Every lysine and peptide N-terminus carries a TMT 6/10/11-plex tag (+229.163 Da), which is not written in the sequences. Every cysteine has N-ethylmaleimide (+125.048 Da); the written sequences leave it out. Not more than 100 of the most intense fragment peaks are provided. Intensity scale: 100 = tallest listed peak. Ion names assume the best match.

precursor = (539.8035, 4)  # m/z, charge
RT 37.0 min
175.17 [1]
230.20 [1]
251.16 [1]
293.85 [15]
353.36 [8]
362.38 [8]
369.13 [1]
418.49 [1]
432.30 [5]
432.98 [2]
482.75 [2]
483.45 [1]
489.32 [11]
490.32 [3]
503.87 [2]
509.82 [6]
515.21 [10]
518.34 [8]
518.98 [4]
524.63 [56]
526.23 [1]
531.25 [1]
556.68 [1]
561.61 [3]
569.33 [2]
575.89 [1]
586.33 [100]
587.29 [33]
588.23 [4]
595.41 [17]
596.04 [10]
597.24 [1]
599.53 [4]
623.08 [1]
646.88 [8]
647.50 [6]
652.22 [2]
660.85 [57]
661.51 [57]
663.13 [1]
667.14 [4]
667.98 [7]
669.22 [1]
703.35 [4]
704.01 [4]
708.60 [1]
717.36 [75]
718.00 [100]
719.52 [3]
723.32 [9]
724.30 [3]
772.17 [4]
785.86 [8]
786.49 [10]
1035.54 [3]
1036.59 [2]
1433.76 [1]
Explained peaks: y4 = 489.32, y5 = 586.33, y5(2+) = 293.85, y6 = 723.32, y6(2+) = 362.38, y10(2+) = 561.61, y12(2+) = 647.50, b4(2+) = 482.75, b5 = 1035.54, b7(2+) = 595.41, b8(2+) = 660.85, b9 = 1433.76, b9(2+) = 717.36, b10(3+) = 524.63, b13(3+) = 599.53, y6-H2O(2+) = 353.36, y9-H2O(2+) = 503.87, y14(2+) or b10(2+) = 785.86, y4 13C = 490.32, y5 13C = 587.29, y6 13C = 724.30, b5 13C = 1036.59
Proposed peptides:
- KFETAPGMIHPGAWR | 99%
Modifications: only the fixed ones; Molecular formula: C94[13C]8H156N24[15N]2O23S; Monoisotopic mass: 2155.1766 Da; Explained intensity: 61%; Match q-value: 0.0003; Source protein: Isoform 5 of Ubiquitin-associated protein 2-like (Ubap2l, Q80X50-5); Position in protein: 249-263; Protein's organism: Mus musculus; Order not fixed by the main ion series: K1-E3, P6-G7, G12-A13, W14-R15

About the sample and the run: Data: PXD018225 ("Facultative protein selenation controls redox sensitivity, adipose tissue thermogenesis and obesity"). The sample is from Mus musculus. The protease used was trypsin. These are CID spectra acquired on LTQ Orbitrap Velos. Fragment tolerance: 0.5 m/z.